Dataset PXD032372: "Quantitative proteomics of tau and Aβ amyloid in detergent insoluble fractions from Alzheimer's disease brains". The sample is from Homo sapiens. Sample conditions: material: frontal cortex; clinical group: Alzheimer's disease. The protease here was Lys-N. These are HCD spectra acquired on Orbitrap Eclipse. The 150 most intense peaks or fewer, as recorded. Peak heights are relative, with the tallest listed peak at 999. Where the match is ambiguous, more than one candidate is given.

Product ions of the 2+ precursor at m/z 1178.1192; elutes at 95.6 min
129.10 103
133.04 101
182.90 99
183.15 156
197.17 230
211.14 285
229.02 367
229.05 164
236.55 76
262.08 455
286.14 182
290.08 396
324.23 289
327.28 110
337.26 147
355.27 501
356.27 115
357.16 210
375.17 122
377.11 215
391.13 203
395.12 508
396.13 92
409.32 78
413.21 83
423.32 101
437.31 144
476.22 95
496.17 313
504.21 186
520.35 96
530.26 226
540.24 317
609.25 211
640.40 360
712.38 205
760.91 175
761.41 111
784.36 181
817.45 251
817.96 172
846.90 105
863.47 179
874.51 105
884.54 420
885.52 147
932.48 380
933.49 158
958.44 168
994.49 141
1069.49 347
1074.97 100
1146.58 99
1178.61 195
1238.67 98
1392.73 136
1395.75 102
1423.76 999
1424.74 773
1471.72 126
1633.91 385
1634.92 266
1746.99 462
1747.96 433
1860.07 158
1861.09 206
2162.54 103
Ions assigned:
y3 +C[+57.0215]ES 395.12
y4 +T 496.17
y5 +L 609.25
y8 +PLI 932.48
y13 1471.72
b3 +KII 355.27
b6 +PST 640.40
b11 1238.67
b13 +GQ 1423.76
b13++ 712.38
b14++ +P 760.91
b15 +L 1633.91
b15++ 817.45
b16 +I 1746.99
b17 +L 1860.07
y3-H2O 377.11
b3-H2O 337.26
a3 327.28
internal PST 286.14
internal IIP 324.23
internal LTC[+57.0215]-H2O 357.16
internal LTC[+57.0215] 375.17
internal TC[+57.0215]E 391.13
internal PLIL 437.31
internal LTC[+57.0215]E 504.21
internal PSTPF 530.26
internal PQEGQ 540.24
immonium C(cam) 133.04
b3 iso1 356.27
y3 iso1 396.13
b14++ iso1 761.41
b15++ iso1 817.96
y8 iso1 933.49
b15 iso1 1634.92
b17 iso1 1861.09
Candidates, best first: {"KIIPSTPFPQEGQPLILTC[+57.0215]ES": "secure"}
Modified residues: carbamidomethylation on C19
Monoisotopic mass: 2354.2192 Da
Error: +2.0 ppm
Bond coverage: 10 of 20
Protein match: Cell adhesion molecule 2 (CADM2, Q8N3J6)
Protein's organism: Homo sapiens